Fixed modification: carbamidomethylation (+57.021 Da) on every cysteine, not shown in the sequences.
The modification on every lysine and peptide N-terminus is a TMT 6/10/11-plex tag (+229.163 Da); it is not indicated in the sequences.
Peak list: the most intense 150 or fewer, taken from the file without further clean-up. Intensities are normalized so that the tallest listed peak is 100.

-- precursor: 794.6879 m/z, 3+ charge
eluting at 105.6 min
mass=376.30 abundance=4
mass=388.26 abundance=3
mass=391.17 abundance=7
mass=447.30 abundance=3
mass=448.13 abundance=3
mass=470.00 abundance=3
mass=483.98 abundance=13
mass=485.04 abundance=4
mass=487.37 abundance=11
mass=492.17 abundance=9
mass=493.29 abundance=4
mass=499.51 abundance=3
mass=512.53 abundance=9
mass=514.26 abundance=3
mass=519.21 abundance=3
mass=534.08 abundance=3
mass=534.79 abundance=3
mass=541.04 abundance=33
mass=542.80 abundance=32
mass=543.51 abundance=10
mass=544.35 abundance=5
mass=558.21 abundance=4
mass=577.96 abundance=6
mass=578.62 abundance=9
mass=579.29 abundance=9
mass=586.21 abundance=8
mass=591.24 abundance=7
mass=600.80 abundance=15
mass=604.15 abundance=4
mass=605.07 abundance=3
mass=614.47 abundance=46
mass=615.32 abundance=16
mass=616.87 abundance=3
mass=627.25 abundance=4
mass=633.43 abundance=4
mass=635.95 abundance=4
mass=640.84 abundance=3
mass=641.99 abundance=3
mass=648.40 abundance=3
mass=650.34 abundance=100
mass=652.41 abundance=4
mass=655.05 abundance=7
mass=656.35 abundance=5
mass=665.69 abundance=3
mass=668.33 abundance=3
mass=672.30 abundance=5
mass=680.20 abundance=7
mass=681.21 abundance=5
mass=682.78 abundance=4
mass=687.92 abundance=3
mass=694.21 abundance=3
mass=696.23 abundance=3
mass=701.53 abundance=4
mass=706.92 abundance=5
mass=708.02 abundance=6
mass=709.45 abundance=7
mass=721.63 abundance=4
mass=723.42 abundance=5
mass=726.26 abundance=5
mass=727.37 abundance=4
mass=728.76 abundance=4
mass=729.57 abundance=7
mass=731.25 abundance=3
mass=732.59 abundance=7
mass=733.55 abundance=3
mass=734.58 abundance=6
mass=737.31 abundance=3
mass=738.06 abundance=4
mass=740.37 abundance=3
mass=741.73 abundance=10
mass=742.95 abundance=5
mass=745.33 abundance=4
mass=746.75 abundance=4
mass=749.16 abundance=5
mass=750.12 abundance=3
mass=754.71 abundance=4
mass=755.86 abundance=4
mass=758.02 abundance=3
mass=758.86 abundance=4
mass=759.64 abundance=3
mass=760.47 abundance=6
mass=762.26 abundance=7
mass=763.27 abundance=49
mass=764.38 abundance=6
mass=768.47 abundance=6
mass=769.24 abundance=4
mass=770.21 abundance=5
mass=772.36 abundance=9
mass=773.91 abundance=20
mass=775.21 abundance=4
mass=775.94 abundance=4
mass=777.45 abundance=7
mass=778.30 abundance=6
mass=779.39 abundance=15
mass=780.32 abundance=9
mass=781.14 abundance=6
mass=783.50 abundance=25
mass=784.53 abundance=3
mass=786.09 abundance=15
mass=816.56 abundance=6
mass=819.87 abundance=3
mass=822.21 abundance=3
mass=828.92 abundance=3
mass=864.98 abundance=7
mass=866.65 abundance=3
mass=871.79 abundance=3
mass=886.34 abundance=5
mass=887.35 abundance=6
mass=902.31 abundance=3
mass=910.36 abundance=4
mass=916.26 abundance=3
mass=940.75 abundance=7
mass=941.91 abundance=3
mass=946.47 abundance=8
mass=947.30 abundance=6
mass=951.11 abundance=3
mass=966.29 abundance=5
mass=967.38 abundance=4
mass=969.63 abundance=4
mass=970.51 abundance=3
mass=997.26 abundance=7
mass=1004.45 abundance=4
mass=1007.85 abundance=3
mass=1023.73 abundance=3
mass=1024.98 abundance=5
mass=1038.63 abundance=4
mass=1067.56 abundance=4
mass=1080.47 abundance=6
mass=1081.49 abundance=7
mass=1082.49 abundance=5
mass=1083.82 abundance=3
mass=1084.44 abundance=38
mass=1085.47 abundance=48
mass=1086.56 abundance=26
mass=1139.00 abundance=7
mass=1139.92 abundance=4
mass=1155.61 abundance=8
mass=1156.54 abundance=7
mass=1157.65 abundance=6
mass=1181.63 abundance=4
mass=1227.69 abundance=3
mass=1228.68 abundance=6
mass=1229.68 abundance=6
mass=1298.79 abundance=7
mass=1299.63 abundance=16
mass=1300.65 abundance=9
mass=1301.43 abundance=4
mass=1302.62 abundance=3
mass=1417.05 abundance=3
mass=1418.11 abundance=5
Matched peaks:
391.17	y3
492.17	y4
726.26	y6
886.34	y7
1084.44	y9
542.80	y9 2+
578.62	y10 2+
483.98	b6 2+
512.53	b7 2+
1080.47	b8
541.04	b8 2+
614.47	b9 2+
493.29	y4 isotope
Hits:
1. GCSM[Oxidation]VWGGFAPTCAYTTDR (prob. 0.90)
Modified residues: oxidation on M4
Molecular formula: C99[13C]4H153N26[15N]O32S3
Precursor mass error: -1.0 ppm
Cleavages seen: 9 of 18
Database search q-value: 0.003
Source protein: Pyruvate:ferredoxin oxidoreductase (PAPYR_12211, A0ABQ8U3W5)
Residues: 1563-1581
Observed mass: 2381.042 Da
Cleavage: one end was not made by the enzyme
Stretches of unproven order: G1-W6, P11-T12, A14-Y15, T17-R19

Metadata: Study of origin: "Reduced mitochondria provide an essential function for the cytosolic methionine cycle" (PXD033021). The sample material stems from Paratrimastix pyriformis. Conditions of this sample: material: cells; tmt channels: differential centrifugation subcellular fractions (LOPIT). Cleaved with trypsin. Recorded with CID fragmentation (instrument: Orbitrap Fusion). The fragment scans are low resolution (about ±0.5 m/z).